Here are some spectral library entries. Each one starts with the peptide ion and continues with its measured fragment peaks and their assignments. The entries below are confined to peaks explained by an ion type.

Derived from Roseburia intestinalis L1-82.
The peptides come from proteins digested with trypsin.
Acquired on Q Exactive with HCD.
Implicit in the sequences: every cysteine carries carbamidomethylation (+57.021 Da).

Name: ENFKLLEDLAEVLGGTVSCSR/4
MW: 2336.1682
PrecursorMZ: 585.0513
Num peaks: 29
173.128 109 internal TV-28
175.119 101 y(1)
183.113 70 internal TV-18
185.165 115 internal VL-28
201.087 244 internal AE
201.123 200 internal TV
213.160 99 internal VL
216.098 203 a(2)
229.118 130 internal DL
245.076 90 internal ED
262.151 69 y(2)
300.155 153 internal DLA
314.170 68 internal LAE
422.181 161 y(3)
509.213 999 y(4)
543.277 170 b(9)-17^2
608.281 301 y(5)
614.328 145 b(5)-18
727.413 78 b(6)-18
748.340 74 y(7)-18
766.349 141 y(7)
805.360 342 y(8)-18
823.372 524 y(8)
918.446 145 y(9)-18
936.457 93 y(9)
971.480 204 b(8)-18
989.495 164 b(8)
1102.578 84 b(9)
1302.651 74 b(11)
How sure: high, 99%

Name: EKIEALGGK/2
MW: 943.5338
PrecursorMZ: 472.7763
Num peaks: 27
84.045 44 imm(E-18)
84.081 323 imm(K-17)
86.097 205 imm(L/I)
101.108 20 imm(K)
102.055 49 a(1)
129.102 999 y(1)-18
130.086 76 y(1)-17
147.113 94 y(1)
186.123 35 y(2)-18
201.087 19 internal EA
204.134 93 y(2)
240.134 460 b(2)-18
243.133 41 internal IE
258.144 37 b(2)
261.155 283 y(3)
314.171 65 internal IEA
353.218 80 b(3)-18
371.228 54 b(3)
374.239 119 y(4)
399.739 27 y(8)-17^2
408.252 67 y(8)^2
445.277 165 y(5)
463.769 174 parent-18^2
482.261 22 b(4)-18
556.309 54 y(6)-18
574.319 234 y(6)
687.403 296 y(7)
How sure: high, 99%

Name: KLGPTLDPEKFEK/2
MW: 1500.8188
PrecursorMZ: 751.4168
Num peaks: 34
120.081 79 imm(F)
127.087 52 internal GP-28
129.102 999 y(1)-18
130.086 80 y(1)-17
147.113 155 y(1)
155.081 54 internal GP
199.107 39 internal PT
224.176 46 b(2)-18
227.102 42 internal PE
242.186 76 b(2)
256.129 39 internal GPT
258.144 125 y(2)-18
276.155 132 y(2)
299.207 65 b(3)
355.197 90 internal PEK
423.223 149 y(3)
427.218 37 internal PTLD
502.265 41 internal PEKF
551.320 100 y(4)
602.315 41 y(10)^2
610.392 35 b(6)
613.841 38 b(11)^2
630.829 114 y(11)^2
678.364 41 b(12)^2
687.369 52 y(12)^2
725.419 265 b(7)
742.410 52 parent-18^2
777.413 399 y(6)
892.442 70 y(7)
951.514 71 b(9)
1079.601 41 b(10)
1203.615 42 y(10)
1260.647 174 y(11)
1373.738 55 y(12)
How sure: high, 99%

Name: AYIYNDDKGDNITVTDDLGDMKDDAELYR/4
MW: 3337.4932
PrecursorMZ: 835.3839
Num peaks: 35
235.107 999 b(2)
249.159 255 internal YI-28
277.154 135 internal YI
278.113 73 internal YN
332.108 235 internal TDD
338.182 81 y(2)
348.191 278 b(3)
431.177 55 internal VTDD
451.266 141 y(3)
505.251 73 y(8)^2
508.167 65 internal YNDD
570.771 189 y(9)^2
580.309 51 y(4)
651.345 285 y(5)
656.794 128 y(11)^2
713.336 219 y(12)^2
766.372 180 y(6)
770.850 151 y(13)^2
828.363 130 y(14)^2
878.888 478 y(15)^2
881.399 342 y(7)
928.422 254 y(16)^2
943.422 87 y(25)^3
978.946 402 y(17)^2
997.776 251 y(26)^3
1009.495 209 y(8)
1140.535 221 y(9)
1178.534 110 y(21)^2
1255.561 93 y(10)
1269.537 175 b(11)
1312.583 356 y(11)
1425.666 89 y(12)
1540.694 69 y(13)
1655.722 69 y(14)
1756.770 118 y(15)
How sure: high, 99%

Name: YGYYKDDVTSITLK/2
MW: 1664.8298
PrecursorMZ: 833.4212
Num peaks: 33
129.102 475 y(1)-18
130.086 139 y(1)-17
136.076 999 imm(Y)
147.113 331 y(1)
187.144 78 internal IT-28
193.097 50 a(2)
215.139 59 internal IT
221.092 188 b(2)
242.186 42 y(2)-18
260.196 198 y(2)
292.165 149 internal YK
361.244 285 y(3)
384.155 351 b(3)
560.316 69 y(10)^2
561.362 62 y(5)
587.757 46 b(10)-18^2
641.847 80 y(11)^2
662.407 91 y(6)
675.312 43 b(5)
723.381 43 y(12)^2
751.889 78 y(13)^2
761.475 66 y(7)
824.423 43 parent-18^2
876.503 89 y(8)
905.367 51 b(7)
991.529 278 y(9)
1004.434 88 b(8)
1105.484 58 b(9)
1119.625 224 y(10)
1174.506 56 b(10)-18
1192.516 87 b(10)
1282.691 100 y(11)
1388.635 39 b(12)-18
How sure: high, 99%